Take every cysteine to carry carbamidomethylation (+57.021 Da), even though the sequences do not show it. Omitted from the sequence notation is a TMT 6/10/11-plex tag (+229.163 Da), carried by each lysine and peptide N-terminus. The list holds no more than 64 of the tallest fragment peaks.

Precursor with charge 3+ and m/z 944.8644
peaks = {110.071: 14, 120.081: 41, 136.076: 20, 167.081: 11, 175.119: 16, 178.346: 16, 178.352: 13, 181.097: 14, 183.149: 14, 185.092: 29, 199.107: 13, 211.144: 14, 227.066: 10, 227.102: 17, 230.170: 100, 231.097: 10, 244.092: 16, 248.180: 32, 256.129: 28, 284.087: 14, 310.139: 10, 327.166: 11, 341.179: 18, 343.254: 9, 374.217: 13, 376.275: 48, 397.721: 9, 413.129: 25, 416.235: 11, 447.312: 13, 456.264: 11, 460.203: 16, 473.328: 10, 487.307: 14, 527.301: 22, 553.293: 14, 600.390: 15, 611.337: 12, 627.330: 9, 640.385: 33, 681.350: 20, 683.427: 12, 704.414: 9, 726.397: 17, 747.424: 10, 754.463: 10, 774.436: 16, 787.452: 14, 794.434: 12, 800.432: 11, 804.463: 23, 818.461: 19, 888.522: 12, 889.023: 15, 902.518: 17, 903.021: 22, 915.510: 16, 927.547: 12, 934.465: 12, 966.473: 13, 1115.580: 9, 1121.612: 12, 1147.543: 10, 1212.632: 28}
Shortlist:
- GEHQILVDEKPVPIFLVPTEN - 90%
Molecular formula: C125[13C]8H212N28[15N]2O37
Monoisotopic mass: 2831.5839 Da
Precursor mass error: -4.4 ppm
Intensity explained: 32%
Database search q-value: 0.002
Source protein: E3 ubiquitin-protein ligase DTX3L (DTX3L, Q8TDB6)
Protein positions: 71-91
Measured neutral mass: 2831.571 Da
Residues whose order the peaks leave open: G1-E2, L6-D8, E9-K10, P11-V12, P13-V17, P18-N21
Annotation: 460.203: y4; 416.235: b2; 553.293: b3; 681.350: b4; 341.179: b4(2+); 794.434: b5; 397.721: b5(2+); 1121.612: b8; 804.463: b10(2+); 902.518: b12(2+); 244.092: y2-H2O; 683.427: int EKPV; 110.071: imm. H; 120.081: imm. F; 230.170: cleaved tag; 903.021: b12(2+)+i

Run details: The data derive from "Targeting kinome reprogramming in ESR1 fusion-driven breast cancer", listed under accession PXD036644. The study's record names Homo sapiens and Mus musculus. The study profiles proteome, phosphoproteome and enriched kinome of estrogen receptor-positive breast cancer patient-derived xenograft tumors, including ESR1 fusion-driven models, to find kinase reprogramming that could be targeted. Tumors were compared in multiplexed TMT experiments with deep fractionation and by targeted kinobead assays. Proteolysis: trypsin. Instrument used: LTQ Orbitrap. Fragmentation used: HCD.